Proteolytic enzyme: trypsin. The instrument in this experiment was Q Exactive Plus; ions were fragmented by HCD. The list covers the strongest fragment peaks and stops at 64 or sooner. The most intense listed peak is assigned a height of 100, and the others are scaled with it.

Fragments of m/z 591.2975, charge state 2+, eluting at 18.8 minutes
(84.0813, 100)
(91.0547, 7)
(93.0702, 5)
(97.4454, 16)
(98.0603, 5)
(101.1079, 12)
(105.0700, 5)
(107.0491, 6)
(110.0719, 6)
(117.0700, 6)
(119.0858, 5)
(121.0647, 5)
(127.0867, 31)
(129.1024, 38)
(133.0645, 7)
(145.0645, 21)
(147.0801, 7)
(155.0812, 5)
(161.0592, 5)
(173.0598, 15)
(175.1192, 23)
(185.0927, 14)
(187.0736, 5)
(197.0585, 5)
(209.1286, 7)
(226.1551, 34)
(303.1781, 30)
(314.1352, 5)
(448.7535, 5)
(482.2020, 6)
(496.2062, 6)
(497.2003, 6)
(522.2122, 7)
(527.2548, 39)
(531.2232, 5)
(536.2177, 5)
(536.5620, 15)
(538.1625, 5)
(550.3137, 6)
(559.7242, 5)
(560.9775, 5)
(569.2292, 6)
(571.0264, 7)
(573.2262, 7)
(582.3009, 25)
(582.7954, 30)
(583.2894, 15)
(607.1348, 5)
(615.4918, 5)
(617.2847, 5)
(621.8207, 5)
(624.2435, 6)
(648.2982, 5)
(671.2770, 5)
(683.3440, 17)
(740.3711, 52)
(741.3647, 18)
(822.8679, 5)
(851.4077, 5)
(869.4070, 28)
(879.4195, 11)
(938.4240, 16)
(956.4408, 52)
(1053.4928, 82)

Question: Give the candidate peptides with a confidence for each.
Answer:
1) KPSEGPGPEQR, 99%

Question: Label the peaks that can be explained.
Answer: 175.12 -> y1 +R | 303.18 -> y2 +Q | 683.34 -> y6 | 740.37 -> y7 +G | 869.41 -> y8 +E | 956.44 -> y9 +S | 1053.49 -> y10 +P | 527.25 -> y10++ | 226.16 -> b2 +KP | 879.42 -> b9 | 851.41 -> y8-H2O | 938.42 -> y9-H2O | 209.13 -> b2-NH3 | 101.11 -> a1 | 582.30 -> prec-H2O++ | 582.80 -> prec-NH3++ | 127.09 -> int. GP-CO | 155.08 -> int. GP | 185.09 -> int. PS | 314.14 -> int. PSE | 84.08 -> K-NH3 immonium

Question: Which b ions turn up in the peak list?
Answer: b2 and b9.

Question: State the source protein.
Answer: Rho guanine nucleotide exchange factor 11 (Arhgef11, Q68FM7), residues 1158 to 1168.